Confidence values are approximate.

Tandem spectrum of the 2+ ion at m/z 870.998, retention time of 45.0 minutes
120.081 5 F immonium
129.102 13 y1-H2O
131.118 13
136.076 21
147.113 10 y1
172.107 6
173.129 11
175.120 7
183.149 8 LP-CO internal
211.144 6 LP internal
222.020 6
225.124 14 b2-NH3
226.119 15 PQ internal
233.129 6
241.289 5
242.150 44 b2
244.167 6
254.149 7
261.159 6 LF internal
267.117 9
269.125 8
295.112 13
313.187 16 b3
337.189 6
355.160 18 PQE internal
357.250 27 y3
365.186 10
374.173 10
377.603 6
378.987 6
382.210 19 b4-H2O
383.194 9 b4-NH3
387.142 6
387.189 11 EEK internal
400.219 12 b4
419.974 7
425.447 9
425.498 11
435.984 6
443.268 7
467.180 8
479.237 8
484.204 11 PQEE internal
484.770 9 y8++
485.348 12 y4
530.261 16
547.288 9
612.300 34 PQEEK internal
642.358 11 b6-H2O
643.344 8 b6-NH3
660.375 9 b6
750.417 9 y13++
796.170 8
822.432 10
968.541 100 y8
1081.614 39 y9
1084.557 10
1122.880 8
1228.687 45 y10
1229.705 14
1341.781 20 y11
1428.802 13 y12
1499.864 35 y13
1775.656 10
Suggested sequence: IQASLFLPQEEKPLK, 0.99
Molecular formula: C81H133N19O23 | Calculated monoisotopic mass: 1739.9822 Da | Bonds covered: 9 of 14 | Neutral mass: 1739.981 Da | Order taken from the database: I1-Q2, P8-E11, P13-L14

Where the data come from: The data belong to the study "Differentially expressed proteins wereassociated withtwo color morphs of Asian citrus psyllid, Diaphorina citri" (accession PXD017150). Organism: Diaphorina citri. Protease: trypsin. Data acquired on Q Exactive.